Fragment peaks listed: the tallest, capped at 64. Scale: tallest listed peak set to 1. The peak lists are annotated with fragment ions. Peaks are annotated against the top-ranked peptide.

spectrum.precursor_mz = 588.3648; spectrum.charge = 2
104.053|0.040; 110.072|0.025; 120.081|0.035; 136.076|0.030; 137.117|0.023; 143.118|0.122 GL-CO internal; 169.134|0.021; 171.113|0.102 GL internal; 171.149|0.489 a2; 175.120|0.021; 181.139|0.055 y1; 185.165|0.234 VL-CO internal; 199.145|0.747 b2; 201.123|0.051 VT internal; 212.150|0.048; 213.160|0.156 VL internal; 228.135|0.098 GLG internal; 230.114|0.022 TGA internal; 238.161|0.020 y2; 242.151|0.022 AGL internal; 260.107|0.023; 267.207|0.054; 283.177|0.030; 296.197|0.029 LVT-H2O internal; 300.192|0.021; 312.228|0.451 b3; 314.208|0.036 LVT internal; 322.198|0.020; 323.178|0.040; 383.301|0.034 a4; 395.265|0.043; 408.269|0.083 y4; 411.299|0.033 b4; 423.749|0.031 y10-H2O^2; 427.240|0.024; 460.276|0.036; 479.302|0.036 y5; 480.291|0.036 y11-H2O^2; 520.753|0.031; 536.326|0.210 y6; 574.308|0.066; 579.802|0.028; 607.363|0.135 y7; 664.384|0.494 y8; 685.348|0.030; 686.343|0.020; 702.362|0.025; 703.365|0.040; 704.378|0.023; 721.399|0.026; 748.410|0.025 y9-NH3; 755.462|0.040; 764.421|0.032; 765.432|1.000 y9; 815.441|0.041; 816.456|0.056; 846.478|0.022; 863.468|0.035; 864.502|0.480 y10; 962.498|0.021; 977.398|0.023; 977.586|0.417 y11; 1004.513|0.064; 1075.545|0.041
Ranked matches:
- VVLVTGAGAGLGR[+6.0201] - confident
Mods: a heavy SILAC label on R13; Formula: C45[13C]6H92N16O15; Monoisotopic mass: 1174.7129 Da; Explained intensity: 83%; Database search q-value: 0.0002; Protein: Peroxisomal multifunctional enzyme type 2 (HSD17B4, P51659); Organism: Homo sapiens; Neutral mass: 1174.715 Da; Stretches of unproven order: G10-L11

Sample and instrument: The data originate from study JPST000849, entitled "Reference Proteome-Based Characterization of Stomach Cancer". The sample was obtained from Homo sapiens. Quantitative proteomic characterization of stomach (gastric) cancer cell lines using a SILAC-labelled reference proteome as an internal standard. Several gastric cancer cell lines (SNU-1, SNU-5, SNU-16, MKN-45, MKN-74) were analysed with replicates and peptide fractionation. Gastric cancer cell lysates mixed with a heavy SILAC-labelled reference proteome, digested, peptides fractionated, and fractions analysed by LC-MS/MS on a Q Exactive. Conditions of this sample: strain: SNU-1; material: cells; health: stomach cancer; fraction: fraction 7. Peptides were produced with trypsin as the protease. Instrument: Q Exactive; fragmentation: HCD.